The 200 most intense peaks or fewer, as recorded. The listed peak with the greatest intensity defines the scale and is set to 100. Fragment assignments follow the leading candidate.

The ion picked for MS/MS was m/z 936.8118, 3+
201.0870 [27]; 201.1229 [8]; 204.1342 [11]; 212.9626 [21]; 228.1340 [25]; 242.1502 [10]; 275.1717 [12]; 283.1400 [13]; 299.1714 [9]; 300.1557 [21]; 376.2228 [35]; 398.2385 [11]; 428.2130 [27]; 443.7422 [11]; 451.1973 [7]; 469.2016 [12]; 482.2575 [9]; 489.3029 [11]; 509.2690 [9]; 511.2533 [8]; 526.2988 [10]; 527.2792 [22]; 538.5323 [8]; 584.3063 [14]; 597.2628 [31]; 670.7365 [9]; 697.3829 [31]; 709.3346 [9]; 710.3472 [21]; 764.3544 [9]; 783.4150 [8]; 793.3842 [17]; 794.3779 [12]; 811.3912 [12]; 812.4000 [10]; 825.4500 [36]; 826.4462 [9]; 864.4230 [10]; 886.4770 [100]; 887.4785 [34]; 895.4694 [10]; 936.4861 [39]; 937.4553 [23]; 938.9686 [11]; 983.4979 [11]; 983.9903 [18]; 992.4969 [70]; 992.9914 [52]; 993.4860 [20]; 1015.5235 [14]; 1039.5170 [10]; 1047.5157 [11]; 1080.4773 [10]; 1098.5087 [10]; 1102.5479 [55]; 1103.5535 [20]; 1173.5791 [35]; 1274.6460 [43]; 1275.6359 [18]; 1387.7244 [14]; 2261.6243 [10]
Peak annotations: y2 204.13; y3 275.17; y4 376.22; y5 489.30; y8 886.48; y8++ 443.74; y9 1015.52; y10 1102.55; y11 1173.58; y12 1274.65; y13 1387.72; y19++ 992.50; b2 201.09; b3 300.16; b4 428.21; b5 527.28; b6 584.31; b7 697.38; b8 825.45; y19-H2O++ 983.50; y19-NH3++ 983.99; y20-H2O++ 1047.52; b5-H2O 509.27; int VQ 228.13; int LQ 242.15; int QPG 283.14; int GLQ 299.17; int QVGL 398.24; int PGQGE 469.20; int PGQGEQ 597.26; b8 13C 826.45; y8 13C 887.48; y19++ 13C 992.99; y19++ 13C2 993.49; y10 13C 1103.55
Best candidate: AEVQVGLQPGQGEQLTASEPNWLTAGK
Conf.: firm, 99%
Also possible: -
Modifications: none | Calculated mass: 2807.4090 Da | Share of listed intensity explained: 73% | Cleavages seen: 17 of 26 | From protein: Damage-control phosphatase ARMT1 (ARMT1, A3KMX8)

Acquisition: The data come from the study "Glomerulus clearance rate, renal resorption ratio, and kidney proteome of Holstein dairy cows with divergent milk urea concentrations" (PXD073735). The specimen is from Bos taurus. Sample details: strain: German Holstein; material: kidney cortex and medulla; medium: total mixed ration, 15% crude protein. Protein cleavage by trypsin. Mass spectrometer: Q Exactive HF.